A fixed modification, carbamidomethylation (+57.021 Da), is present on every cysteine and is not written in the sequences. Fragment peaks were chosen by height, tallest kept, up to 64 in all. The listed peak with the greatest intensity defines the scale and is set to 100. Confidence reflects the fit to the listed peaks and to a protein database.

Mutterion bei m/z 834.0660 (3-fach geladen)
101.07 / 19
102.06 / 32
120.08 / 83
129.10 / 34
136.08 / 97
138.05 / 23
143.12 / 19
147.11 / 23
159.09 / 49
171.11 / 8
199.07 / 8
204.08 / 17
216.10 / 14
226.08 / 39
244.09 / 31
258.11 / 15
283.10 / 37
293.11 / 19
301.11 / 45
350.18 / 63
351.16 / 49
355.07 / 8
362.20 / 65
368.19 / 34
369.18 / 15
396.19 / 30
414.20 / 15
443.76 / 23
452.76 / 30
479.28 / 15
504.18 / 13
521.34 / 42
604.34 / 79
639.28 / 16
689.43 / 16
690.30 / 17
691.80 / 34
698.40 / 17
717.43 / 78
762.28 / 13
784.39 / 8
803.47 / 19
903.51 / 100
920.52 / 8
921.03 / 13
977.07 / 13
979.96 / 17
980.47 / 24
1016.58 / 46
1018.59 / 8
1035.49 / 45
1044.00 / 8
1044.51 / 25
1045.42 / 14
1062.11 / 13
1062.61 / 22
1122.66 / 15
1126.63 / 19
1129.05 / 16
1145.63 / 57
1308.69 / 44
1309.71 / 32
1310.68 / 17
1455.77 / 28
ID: ENGIQDMEQFYELWLKSQKN
Estimated confidence: 99%
PTMs: none
Mass error: +0.9 ppm
Intensity explained: 60%
Backbone bonds with an ion: 11 of 19
Source protein: Zinc finger CCCH domain-containing protein 7A (ZC3H7A, Q8IWR0)
Protein positions: 807-826
Taxon: Homo sapiens
Order not shown by the fragments: E1-N2, D6-Q9, K16-N20
Assignments:
604.34,y5
717.43,y6
903.51,y7
1016.58,y8
1145.63,y9
1308.69,y10
1455.77,y11
979.96,y15^2
1044.00,y16^2
1129.05,y18^2
244.09,b2
301.11,b3
414.20,b4
1045.42,b9
1035.49,y16-NH3^2
226.08,b2-H2O
283.10,b3-H2O
396.19,b4-H2O
639.28,b6-H2O
102.06,a1
216.10,a2
143.12,int GI-CO
171.11,int GI
258.11,int EQ
293.11,int YE
504.18,int QDME
101.07,Q immonium
120.08,F immonium
136.08,Y immonium
159.09,W immonium
980.47,y15^2 M+1

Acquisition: The sample was taken from Homo sapiens. Sample details: strain: Jurkat; extract: K-GG peptide immunoprecipitation; method: SILAC triple labelling (light/medium/heavy), basic reversed-phase fractionation; fraction: basic reversed-phase fraction 4. MS/MS fragmentation: HCD.